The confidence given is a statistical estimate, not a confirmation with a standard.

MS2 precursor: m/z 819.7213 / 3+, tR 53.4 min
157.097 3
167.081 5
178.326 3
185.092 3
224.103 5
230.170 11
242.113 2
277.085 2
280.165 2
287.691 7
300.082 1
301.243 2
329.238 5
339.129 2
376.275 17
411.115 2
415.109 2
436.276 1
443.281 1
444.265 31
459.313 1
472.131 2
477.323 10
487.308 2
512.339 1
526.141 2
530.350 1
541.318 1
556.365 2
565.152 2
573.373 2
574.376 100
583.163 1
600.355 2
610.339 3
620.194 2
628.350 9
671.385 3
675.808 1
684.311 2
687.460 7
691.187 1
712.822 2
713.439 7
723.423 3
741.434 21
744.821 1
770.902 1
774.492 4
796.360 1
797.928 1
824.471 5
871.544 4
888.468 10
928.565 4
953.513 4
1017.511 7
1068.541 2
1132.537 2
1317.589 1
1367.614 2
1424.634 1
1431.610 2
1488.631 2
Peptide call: [TMT6plex]-VDPSLM[Oxidation]EDS[Phospho]DDGPSLPTK[TMT6plex], probability 99%
PTMs: a TMT 6/10/11-plex tag on the N-terminus, oxidation on M6, phosphorylation on S9 and a TMT 6/10/11-plex tag on K18
Theoretical neutral mass: 2456.1435 Da
Backbone bonds with an ion: 15 of 17
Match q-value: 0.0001
Protein match: Protein RER1 (Rer1, Q9CQU3)
Residues: 87-104
Order not fixed by the main ion series: S9-D11
Fragment assignments:
157.10: int PS-CO
167.08: int PS-H2O
185.09: int PS
224.10: int GPS-H2O
230.17: tag ion
242.11: int GPS
277.09: int M[Oxidation]E
287.69: y3++
301.24: a1+
329.24: b1+
376.28: y1+
436.28: y6++
444.27: b2+
459.31: y2-H2O+
477.32: y2+
541.32: b3+
556.37: y3-H2O+
574.38: y3+
600.36: a4+
610.34: b4-H2O+
628.35: b4+
687.46: y4+
713.44: a5+
723.42: b5-H2O+
741.43: b5+
774.49: y5+
824.47: b6-CH4SO+
871.54: y6+
888.47: b6+
928.57: y7+
953.51: b7-CH4SO+
1017.51: b7+
1068.54: b8-CH4SO+
1132.54: b8+
1431.61: b11-H3PO4+
1488.63: b12-H3PO4+

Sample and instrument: Sample species: Mus musculus. Sample conditions: strain: C57BL/6J; material: quadriceps muscle; extract: TiO2 phosphopeptide enrichment (acetyl-lysine flow-through); sex: male; mixed groups: young, aged, aged + Corylin, pooled reference. For digestion, trypsin was used. Mass spectrometer used: Orbitrap Fusion Lumos.